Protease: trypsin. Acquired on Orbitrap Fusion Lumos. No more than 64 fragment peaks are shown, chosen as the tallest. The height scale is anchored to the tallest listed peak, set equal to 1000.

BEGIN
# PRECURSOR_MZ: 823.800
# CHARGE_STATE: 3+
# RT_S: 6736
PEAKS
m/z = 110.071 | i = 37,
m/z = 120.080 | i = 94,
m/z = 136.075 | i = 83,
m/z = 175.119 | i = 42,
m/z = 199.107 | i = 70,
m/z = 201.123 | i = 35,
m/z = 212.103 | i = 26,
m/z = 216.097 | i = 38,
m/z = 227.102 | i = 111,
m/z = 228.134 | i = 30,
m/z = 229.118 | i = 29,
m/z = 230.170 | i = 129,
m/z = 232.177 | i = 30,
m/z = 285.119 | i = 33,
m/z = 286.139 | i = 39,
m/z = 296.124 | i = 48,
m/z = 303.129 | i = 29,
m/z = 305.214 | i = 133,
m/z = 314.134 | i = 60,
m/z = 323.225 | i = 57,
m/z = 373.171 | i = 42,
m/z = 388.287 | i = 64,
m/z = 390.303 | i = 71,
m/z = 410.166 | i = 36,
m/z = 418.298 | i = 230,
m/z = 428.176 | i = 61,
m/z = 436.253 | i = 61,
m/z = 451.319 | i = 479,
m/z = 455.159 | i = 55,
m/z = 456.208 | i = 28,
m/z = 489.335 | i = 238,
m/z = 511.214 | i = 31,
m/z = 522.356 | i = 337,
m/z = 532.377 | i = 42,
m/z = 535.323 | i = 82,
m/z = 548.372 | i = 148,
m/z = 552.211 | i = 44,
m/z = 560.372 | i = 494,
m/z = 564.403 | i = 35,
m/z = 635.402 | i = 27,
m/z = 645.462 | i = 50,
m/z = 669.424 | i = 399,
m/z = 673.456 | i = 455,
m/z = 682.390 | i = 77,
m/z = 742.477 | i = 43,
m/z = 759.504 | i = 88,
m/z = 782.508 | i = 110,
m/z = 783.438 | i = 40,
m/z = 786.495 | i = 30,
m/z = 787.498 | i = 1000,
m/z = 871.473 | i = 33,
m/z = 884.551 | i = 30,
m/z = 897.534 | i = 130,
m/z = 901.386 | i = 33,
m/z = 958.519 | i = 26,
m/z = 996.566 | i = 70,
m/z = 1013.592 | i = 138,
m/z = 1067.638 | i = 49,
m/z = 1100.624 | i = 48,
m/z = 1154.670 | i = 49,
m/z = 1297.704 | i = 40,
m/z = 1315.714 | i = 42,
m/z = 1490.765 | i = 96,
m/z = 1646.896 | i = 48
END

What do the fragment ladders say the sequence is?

With m/z 823.800 and charge 3+, the precursor has a neutral mass of 2468.378 Da.

From the C-terminus, the y series, with water plus one proton (19.018) as its origin:
y1 451.319: +432.301 = K(+304.21)
y2 522.356: +71.037 = A
y3 669.424: +147.068 = F
y4 782.508: +113.084 = L/I
y5 897.534: +115.026 = D
y7 1067.638: +170.104 = a gap (could be A + V, or G + L/I, in either order)
y8 1154.670: +87.032 = S
MH+ minus the last y ion: 1314.72 = a gap that this step does not resolve

b series, N-terminal residue first, counted from a proton (1.007):
b1 418.298: +417.291 = L/I with the terminal +304.21
b2 489.335: +71.037 = A
b3 560.372: +71.037 = A
b4 673.456: +113.084 = L/I
b5 787.498: +114.042 = N
b6 884.551: +97.053 = P
b7 1013.592: +129.041 = E
b8 1100.624: +87.032 = S
b10 1315.714: +215.090 = a gap (could be N + T, or Q + S, in either order)

These singly charged ions give only part of the sequence: [TMTpro]-LAALNPES{215.090}S{170.104}DLFAK[TMTpro]. Each L may be isoleucine.

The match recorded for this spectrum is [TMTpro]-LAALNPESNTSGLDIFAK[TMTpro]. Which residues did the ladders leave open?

The gap of 215.090 is NT, calculated 215.091.
The gap of 170.104 is GL, calculated 170.106.
Whole peptide: calculated 2468.377 Da, measured 2468.378.

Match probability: 99%
Fragment annotation:
m/z 787.498: b5
m/z 560.372: b3
m/z 451.319: y1
m/z 673.456: b4
m/z 669.424: y3
m/z 522.356: y2
m/z 489.335: b2
m/z 418.298: b1
m/z 1013.592: b7
m/z 305.214: intact tag
m/z 897.534: y5
m/z 227.102: int PE
m/z 782.508: y4
m/z 120.080: imm(F)
m/z 759.504: a5
m/z 390.303: a1
m/z 996.566: b7-NH3
m/z 199.107: int PE-CO
m/z 428.176: int NPES
m/z 314.134: int PES
m/z 645.462: a4
m/z 1154.670: y8
m/z 1067.638: y7
m/z 1100.624: b8
m/z 296.124: int PES-H2O
m/z 532.377: a3
m/z 373.171: int SGLD
m/z 1315.714: b10
m/z 1297.704: b10-H2O
m/z 286.139: int GLD
m/z 216.097: int NT
m/z 201.123: int LD-CO
m/z 285.119: int SNT-H2O
m/z 884.551: b6
m/z 228.134: int LN
m/z 303.129: int SNT
m/z 229.118: int LD
m/z 212.103: int NP